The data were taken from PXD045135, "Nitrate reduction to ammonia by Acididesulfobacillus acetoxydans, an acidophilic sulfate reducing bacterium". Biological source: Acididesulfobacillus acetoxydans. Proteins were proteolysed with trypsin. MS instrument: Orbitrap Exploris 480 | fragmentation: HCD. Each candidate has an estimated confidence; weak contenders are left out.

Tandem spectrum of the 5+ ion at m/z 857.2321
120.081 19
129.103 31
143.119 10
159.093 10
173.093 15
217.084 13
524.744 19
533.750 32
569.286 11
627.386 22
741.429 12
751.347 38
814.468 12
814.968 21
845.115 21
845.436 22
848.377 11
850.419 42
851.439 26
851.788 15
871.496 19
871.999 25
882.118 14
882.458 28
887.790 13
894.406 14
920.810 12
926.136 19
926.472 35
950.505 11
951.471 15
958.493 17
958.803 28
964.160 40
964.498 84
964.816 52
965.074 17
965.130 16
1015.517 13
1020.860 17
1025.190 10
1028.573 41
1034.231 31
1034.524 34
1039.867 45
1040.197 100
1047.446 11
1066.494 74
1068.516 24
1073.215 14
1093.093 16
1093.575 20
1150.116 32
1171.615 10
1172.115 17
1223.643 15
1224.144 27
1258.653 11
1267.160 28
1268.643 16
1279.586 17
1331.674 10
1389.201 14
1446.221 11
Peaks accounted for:
627.386,y6
741.429,y7 +N
814.468,y15(2+)
871.496,y16(2+) +N
1028.573,y19(2+) +GAW
1093.093,y20(2+) +E
1150.116,y21(2+) +N
1223.643,y22(2+) +F
1267.160,y23(2+) +S
845.115,y23(3+)
887.790,y24(3+) +Q
926.136,y25(3+) +D
964.160,y26(3+) +N
1020.860,y28(3+) +GI
1039.867,y29(3+) +G
173.093,b2 +AT
751.347,b7
850.419,b8 +V
951.471,b9 +T
1066.494,b10 +D
533.750,b10(2+)
1279.586,b13 +VGG
129.103,y1-18
1258.653,y23-17(2+)
524.744,b10-18(2+)
217.084,int TD
120.081,immonium F
159.093,immonium W
814.968,y15(2+) iso1
871.999,y16(2+) iso1
926.472,y25(3+) iso1
964.498,y26(3+) iso1
1040.197,y29(3+) iso1
1224.144,y22(2+) iso1
Assignment: ATFKDGMVTDVGGINDQSFNEGAWNGLQKFGQKNPGVQVK (99%)
Elemental formula: C188H289N53O60S | Theoretical neutral mass: 4281.0913 Da | Precursor error: +7.7 ppm | Backbone bonds with an ion: 20 of 39 | From protein: Basic membrane protein (DEACI_0588, A0A8S0XX55) | Location: 38-77 | Measured neutral mass: 4281.124 Da